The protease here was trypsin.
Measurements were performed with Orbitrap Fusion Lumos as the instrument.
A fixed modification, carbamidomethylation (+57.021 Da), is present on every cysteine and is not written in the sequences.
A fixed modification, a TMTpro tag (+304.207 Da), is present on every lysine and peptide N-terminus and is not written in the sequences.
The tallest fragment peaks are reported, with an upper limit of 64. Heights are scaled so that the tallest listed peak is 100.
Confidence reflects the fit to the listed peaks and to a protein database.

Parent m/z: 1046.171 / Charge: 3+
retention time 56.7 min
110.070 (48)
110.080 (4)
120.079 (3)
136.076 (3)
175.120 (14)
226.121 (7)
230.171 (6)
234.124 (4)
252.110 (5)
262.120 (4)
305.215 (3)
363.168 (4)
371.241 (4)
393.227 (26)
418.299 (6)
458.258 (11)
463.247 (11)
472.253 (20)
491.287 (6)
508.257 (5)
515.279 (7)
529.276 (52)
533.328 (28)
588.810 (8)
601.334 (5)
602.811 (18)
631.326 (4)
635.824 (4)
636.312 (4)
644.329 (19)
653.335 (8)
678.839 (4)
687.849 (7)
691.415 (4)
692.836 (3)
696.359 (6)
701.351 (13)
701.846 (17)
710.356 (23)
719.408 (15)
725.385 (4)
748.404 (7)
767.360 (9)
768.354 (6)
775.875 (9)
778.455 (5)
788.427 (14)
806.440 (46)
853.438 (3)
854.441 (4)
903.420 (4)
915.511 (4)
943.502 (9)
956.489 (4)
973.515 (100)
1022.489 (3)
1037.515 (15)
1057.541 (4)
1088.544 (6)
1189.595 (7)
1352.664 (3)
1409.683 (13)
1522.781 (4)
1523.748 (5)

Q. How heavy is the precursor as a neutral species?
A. 3135.491 Da [(m/z − 1.00728) × 3].

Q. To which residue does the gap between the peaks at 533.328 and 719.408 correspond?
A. Here the gap is 186.080, a match for tryptophan (W) with its residue mass of 186.079.

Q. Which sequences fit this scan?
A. LDWSHNFTNMLGYTDPQFTELM(ox)R 0.98

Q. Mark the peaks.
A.
- y1, 175.120
- y8, 1037.515
- b1, 418.299
- b2, 533.328
- b3, 719.408
- b4, 806.440
- b5, 943.502
- b5++, 472.253
- b6, 1057.541
- b6++, 529.276
- b7++, 602.811
- b8++, 653.335
- b9++, 710.356
- b10++, 775.875
- y3-CH4SO, 371.241
- y5-CH4SO, 601.334
- y6-CH4SO, 748.404
- y8-CH4SO, 973.515
- y9-CH4SO, 1088.544
- y10-CH4SO, 1189.595
- y11-CH4SO, 1352.664
- y12-CH4SO, 1409.683
- b4-H2O, 788.427
- b5-H2O++, 463.247
- b8-H2O++, 644.329
- b9-H2O++, 701.351
- b9-NH3++, 701.846
- b10-NH3++, 767.360
- a3, 691.415
- a5, 915.511
- internal PQ, 226.121
- internal NF-CO, 234.124
- internal HN, 252.110
- internal NF, 262.120
- internal NFT, 363.168
- Imm-H, 110.070
- Imm-F, 120.079
- Imm-Y, 136.076
- intact tag, 305.215

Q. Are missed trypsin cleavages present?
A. The peptide contains none.